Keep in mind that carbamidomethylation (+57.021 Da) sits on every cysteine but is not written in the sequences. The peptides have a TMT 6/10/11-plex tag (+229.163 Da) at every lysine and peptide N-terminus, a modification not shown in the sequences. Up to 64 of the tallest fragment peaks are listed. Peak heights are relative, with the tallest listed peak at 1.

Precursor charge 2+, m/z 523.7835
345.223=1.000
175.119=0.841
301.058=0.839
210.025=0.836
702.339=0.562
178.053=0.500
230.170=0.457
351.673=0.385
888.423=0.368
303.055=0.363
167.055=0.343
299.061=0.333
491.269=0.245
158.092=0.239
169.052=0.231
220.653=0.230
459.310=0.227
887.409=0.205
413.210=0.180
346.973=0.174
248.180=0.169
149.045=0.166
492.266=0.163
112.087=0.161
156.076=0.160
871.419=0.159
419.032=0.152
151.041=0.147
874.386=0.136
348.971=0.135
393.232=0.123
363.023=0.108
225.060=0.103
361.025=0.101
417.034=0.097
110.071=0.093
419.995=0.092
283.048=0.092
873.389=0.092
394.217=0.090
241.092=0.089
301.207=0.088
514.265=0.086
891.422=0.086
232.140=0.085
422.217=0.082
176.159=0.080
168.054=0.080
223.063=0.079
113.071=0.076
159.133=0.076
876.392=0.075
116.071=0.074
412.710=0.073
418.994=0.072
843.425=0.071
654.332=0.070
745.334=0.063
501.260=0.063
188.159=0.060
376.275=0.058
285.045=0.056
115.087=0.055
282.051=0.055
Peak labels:
mz,ion
110.071,imm H
112.087,imm R-NH3
158.092,y1-NH3
175.119,y1
230.170,whole tag
232.140,y2
345.223,y3
351.673,b4(2+)
393.232,b1
654.332,y6
702.339,b4
Candidate: YGHDIGR
Estimated confidence: 0.90
PTMs: only the fixed ones
Chemical formula: C43[13C]4H72N13[15N]O13
Monoisotopic mass: 1045.5508 Da
Precursor mass error: +1.6 ppm
Explained intensity: 31%
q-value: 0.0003
Source protein: SAF domain-containing protein (DQK91_02520, A0A6P1ZNK7)
Location: 65-71
Protein's organism: Oceanidesulfovibrio marinus
Order not fixed by the main ion series: G2-D4

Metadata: The sample was taken from Oceanidesulfovibrio marinus. The sample: run type: fraction series; strain: CS1; material: cells. The peptides come from proteins digested with trypsin. The instrument was Q Exactive Plus, and the fragmentation method was HCD.